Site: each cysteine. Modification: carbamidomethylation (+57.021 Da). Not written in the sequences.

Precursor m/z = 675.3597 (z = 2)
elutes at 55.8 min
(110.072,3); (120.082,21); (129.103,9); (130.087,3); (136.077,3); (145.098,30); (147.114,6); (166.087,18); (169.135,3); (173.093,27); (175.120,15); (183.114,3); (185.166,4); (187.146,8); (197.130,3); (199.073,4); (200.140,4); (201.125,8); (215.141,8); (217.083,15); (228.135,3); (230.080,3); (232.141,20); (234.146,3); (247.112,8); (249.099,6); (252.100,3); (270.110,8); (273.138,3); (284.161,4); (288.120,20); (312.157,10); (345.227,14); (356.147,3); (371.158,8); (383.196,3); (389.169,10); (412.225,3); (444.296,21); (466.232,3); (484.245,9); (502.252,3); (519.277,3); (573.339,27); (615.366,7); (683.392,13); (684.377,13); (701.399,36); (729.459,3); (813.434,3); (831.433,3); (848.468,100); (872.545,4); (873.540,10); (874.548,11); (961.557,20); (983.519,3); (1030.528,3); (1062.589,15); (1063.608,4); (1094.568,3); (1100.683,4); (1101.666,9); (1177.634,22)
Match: TADTLFQEVLGR 0.99
Monoisotopic mass: 1348.6987 Da; Explained intensity: 70%; Cleavages seen: 10 of 11; Protein: Exocyst complex component 2 (EXOC2, Q96KP1); Protein's organism: Homo sapiens; Residues whose order the peaks leave open: T1-A2
Fragment assignments: [(175.120, "y_1"), (232.141, "y_2"), (345.227, "y_3"), (444.296, "y_4"), (573.339, "y_5"), (701.399, "y_6"), (848.468, "y_7"), (961.557, "y_8"), (1177.634, "y_10"), (173.093, "b_2"), (288.120, "b_3"), (389.169, "b_4"), (502.252, "b_5"), (683.392, "y_6-H2O"), (684.377, "y_6-NH3"), (831.433, "y_7-NH3"), (270.110, "b_3-H2O"), (371.158, "b_4-H2O"), (484.245, "b_5-H2O"), (145.098, "a_2"), (187.146, "int. TL-CO"), (197.130, "int. TL-H2O"), (199.073, "int. DT-H2O"), (215.141, "int. TL"), (217.083, "int. DT"), (120.082, "imm F")]

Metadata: The material is from Homo sapiens. Frag. method: HCD.